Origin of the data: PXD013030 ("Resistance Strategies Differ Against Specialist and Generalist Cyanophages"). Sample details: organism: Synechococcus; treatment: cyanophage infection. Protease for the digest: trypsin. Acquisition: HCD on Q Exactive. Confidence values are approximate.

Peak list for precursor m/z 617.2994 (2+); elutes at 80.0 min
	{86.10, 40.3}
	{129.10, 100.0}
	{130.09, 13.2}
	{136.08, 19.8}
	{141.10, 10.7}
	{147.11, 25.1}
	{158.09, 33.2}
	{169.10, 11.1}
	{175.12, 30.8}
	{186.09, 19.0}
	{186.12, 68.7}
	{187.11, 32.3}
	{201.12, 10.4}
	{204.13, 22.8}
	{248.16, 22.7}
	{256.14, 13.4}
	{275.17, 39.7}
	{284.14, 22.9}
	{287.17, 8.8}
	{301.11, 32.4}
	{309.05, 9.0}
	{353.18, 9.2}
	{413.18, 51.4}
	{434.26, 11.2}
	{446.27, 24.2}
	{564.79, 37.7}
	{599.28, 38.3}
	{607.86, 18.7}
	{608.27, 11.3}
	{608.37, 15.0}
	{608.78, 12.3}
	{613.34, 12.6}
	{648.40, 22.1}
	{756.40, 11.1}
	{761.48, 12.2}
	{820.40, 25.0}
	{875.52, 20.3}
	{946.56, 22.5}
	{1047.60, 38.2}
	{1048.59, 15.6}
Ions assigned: y1 (175.12), y8 (820.40), b2 (186.09), b3 (301.11), y8-CH4SO (756.40), a2 (158.09), precursor-NH3 2+ (608.78), imm. L/I (86.10)
Putative IDs:
1. (+57.02)-GADLGGDM(+15.99)VVAR [0.35]
Measured neutral mass: 1232.584 Da